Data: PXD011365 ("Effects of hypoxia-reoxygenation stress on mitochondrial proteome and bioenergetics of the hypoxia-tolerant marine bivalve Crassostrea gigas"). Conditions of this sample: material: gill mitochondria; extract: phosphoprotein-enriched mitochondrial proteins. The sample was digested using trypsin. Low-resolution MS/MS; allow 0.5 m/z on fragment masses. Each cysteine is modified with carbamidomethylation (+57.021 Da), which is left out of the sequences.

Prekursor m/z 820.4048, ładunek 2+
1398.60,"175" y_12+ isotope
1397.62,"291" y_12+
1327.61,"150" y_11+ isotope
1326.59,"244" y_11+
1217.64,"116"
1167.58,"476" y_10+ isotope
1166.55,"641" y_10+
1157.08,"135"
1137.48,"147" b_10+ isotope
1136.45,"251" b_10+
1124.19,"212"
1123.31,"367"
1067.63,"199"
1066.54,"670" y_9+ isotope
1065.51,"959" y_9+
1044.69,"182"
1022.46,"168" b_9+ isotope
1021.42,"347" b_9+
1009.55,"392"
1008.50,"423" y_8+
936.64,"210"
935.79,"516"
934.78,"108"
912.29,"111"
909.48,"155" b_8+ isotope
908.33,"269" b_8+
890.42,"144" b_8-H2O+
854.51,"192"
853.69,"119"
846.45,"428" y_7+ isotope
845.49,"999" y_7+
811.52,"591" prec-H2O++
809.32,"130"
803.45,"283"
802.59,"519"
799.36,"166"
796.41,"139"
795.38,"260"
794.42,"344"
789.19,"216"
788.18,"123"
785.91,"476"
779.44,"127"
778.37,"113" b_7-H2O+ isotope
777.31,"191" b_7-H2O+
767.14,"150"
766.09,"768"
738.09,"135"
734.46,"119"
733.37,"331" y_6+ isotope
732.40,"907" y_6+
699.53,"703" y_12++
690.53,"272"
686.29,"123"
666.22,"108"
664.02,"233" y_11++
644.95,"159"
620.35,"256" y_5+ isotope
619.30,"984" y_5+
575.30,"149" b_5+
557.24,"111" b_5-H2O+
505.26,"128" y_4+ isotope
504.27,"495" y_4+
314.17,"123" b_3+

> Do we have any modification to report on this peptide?
No, none to report.

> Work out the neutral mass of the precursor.
1638.795 Da, where the mass equals 2 times (m/z − 1.00728).

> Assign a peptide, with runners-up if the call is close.
LEACTGYLLDSLER, probability 99%

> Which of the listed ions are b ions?
b3, b5, b8, b9 and b10.